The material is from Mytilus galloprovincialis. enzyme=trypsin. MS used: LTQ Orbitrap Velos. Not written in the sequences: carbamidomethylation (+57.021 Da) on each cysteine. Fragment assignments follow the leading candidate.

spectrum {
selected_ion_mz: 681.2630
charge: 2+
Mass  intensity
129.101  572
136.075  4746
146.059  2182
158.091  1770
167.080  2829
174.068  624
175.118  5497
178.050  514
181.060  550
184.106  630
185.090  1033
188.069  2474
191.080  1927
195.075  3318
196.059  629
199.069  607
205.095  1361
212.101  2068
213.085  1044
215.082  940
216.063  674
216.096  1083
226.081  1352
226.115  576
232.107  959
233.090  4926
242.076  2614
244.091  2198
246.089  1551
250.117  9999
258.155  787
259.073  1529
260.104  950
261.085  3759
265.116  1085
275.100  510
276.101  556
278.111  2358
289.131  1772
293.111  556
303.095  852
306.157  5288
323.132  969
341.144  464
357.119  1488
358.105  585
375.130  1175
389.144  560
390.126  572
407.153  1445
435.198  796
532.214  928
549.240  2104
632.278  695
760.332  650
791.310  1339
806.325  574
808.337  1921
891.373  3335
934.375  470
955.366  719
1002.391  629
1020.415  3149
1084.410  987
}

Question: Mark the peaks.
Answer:
ion	m/z
immonium Y	136.075
y1-17	158.091
y1	175.118
internal NE-28	216.096
internal NE-18	226.081
internal NE	244.091
internal MN	246.089
a2	250.117
b2-18	260.104
b2-17	261.085
internal YE-28	265.116
internal YE-18	275.100
internal M[Oxidation]Q	276.101
b2	278.111
y2-17	289.131
internal YE	293.111
y2	306.157
internal MNE-18	357.119
internal MNE	375.130
b3-18	389.144
b3-17	390.126
b3	407.153
y3	435.198
y4-17	532.214
y4	549.240
y6-17	791.310
y6	808.337
y7-64	891.373
y7	955.366
y8-64	1020.415
y8	1084.410

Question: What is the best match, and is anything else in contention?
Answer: NYEM[Oxidation]QMNEMR (very high, 99%)